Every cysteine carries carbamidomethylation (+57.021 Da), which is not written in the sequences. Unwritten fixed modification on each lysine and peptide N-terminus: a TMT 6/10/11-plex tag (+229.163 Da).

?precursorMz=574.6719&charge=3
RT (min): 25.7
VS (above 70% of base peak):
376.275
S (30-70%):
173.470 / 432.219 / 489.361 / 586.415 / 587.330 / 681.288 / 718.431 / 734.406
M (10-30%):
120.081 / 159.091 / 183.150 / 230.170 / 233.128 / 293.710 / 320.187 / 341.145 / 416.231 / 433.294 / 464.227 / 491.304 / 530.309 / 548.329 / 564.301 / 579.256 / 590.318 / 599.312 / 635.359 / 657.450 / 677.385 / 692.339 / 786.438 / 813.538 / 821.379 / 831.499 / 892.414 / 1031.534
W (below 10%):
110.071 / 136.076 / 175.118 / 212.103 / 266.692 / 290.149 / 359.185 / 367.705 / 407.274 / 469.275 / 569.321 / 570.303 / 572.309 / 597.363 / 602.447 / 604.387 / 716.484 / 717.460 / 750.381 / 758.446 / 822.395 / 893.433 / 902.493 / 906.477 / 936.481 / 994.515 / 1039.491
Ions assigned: 376.275 is y1 +K, 489.361 is y2 +I, 586.415 is y3 +P, 293.710 is y3²⁺, 657.450 is y4 +A, 564.301 is b3 +NYG, 677.385 is b4 +L, 734.406 is b5 +G, 994.515 is b7 +PY, 136.076 is Imm-Y, 230.170 is whole tag
Proposed peptides:
- NYGLGPYAAPIK | almost certain, 99%
PTMs: only the fixed ones; Chemical formula: C76[13C]8H130N16[15N]2O20; Calculated monoisotopic mass: 1720.9918 Da; Cleavages seen: 8 of 11; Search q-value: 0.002; Neutral mass: 1720.994 Da

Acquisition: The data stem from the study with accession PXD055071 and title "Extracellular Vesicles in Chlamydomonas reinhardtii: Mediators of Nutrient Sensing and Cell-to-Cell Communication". Derived from Chlamydomonas reinhardtii. Sample details: material: extracellular vesicles from culture medium. Protein digestion was performed with trypsin. Fragmentation: HCD; instrument: Orbitrap Fusion.